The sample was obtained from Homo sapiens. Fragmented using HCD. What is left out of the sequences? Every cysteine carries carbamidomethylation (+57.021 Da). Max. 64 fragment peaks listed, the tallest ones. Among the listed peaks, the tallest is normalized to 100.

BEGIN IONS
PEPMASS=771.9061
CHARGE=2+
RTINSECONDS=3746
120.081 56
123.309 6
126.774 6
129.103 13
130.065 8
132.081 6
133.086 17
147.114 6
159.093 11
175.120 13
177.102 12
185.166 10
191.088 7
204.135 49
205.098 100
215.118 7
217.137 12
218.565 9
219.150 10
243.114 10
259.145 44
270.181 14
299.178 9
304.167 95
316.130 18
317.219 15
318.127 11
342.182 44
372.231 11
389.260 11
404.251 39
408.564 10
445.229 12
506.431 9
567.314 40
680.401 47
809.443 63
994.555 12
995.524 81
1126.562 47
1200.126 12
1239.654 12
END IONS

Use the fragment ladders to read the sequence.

The precursor's neutral mass is 1541.798 Da, given m/z 771.9061 and charge 2+.

y series from the C-terminal end, starting value H2O + H+ (19.018):
y1 147.114: +128.096 = K
y2 204.135: +57.021 = G
y3 317.219: +113.084 = L/I
y4 404.251: +87.032 = S
y5 567.314: +163.063 = Y
y6 680.401: +113.087 = L/I
y7 809.443: +129.042 = E
y8 995.524: +186.081 = W
y9 1126.562: +131.038 = M
y10 1239.654: +113.092 = L/I
Last y ion to MH+: 303.15 = tentatively F + R, or M(+15.99) + R, order unknown

b ladder (N-terminus first), start = proton (1.007):
b2 205.098: +204.091 = tentatively F + G, order unknown
b3 304.167: +99.069 = V

These steps get as far as [204.091]VLMWELYSLGK, leaving the gaps open. L = Leu or Ile.

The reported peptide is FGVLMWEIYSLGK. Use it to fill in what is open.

FG weighs 204.090, for the gap of 204.091.
Peptide mass: 1541.795 Da (calculated).

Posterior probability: 0.99
Fragment ions: [(120.081, "immonium F"), (129.103, "y1-H2O"), (147.114, "y1"), (159.093, "immonium W"), (177.102, "a2"), (204.135, "y2"), (205.098, "b2"), (270.181, "GVL internal"), (304.167, "b3"), (316.130, "WE internal"), (317.219, "y3"), (318.127, "MW internal"), (404.251, "y4"), (567.314, "y5"), (680.401, "y6"), (809.443, "y7"), (995.524, "y8"), (1126.562, "y9"), (1239.654, "y10")]